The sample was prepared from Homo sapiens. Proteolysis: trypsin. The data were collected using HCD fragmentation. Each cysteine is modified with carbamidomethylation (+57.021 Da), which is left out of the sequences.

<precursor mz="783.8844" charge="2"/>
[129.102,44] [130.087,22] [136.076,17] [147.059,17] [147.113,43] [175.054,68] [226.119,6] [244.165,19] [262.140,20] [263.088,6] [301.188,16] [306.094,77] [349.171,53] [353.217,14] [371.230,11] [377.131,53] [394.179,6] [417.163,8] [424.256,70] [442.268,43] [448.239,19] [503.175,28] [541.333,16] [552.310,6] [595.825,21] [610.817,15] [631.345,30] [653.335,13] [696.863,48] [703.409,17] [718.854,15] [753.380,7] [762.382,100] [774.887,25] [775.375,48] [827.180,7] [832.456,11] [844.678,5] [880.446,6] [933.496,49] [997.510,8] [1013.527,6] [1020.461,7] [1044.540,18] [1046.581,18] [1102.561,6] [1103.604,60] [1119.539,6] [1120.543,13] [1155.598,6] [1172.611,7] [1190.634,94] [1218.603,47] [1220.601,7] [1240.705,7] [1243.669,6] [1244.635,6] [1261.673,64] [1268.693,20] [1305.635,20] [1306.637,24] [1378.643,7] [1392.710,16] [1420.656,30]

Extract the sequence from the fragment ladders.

The precursor's neutral mass is 1565.754 Da, given m/z 783.8844 and charge 2+.

The y series is read from the C-terminus and starts from water plus a proton (19.018):
y1 147.113: +128.095 = K
y2 262.140: +115.027 = D
y3 349.171: +87.031 = S
y4 448.239: +99.068 = V
y6 703.409: +255.170 = a mass that would fit R + V
y7 832.456: +129.047 = E
y8 933.496: +101.040 = T
y9 1046.581: +113.085 = L/I
y10 1103.604: +57.023 = G
y11 1190.634: +87.030 = S
y12 1261.673: +71.039 = A
y13 1392.710: +131.037 = M
What is left from the last y ion to MH+: 174.05 = maybe S + S

b series, read from the N-terminus, starting from a proton (1.007):
b? 175.054: +174.047 = maybe S + S
b? 306.094: +131.040 = M
b? 377.131: +71.037 = A
b? 1020.461: +643.330 = an unassigned stretch
b? 1119.539: +99.078 = V
b? 1218.603: +99.064 = V
b? 1305.635: +87.032 = S
b? 1420.656: +115.021 = D
Taking water and the last b ion from MH+ leaves 128.09 = K

b 1020.461 plus y 703.409 differs from the neutral mass plus two protons by 156.10 = R

That gives <174.047>MASGLTERVVSDK; these steps do not settle the rest. Mass does not tell L from I, so L stands for either.

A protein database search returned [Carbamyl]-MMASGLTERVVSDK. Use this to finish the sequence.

174.047 = [Carbamyl]-M (calculated 174.046)
Whole peptide: calculated 1565.754 Da, measured 1565.754.

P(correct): 99%
Fragment assignments: 147.113: y1; 262.140: y2; 349.171: y3; 448.239: y4; 703.409: y6; 832.456: y7; 933.496: y8; 1046.581: y9; 1103.604: y10; 552.310: y10++; 1190.634: y11; 595.825: y11++; 1261.673: y12; 631.345: y12++; 1392.710: y13; 696.863: y13++; 175.054: b1; 306.094: b2; 377.131: b3; 1020.461: b9; 1119.539: b10; 1218.603: b11; 1305.635: b12; 1420.656: b13; 129.102: y1-H2O; 130.087: y1-NH3; 1172.611: y11-H2O; 1243.669: y12-H2O; 1244.635: y12-NH3; 503.175: b5-H2O; 147.059: a1; 774.887: p-H2O++; 775.375: p-NH3++; 1306.637: b12 isotope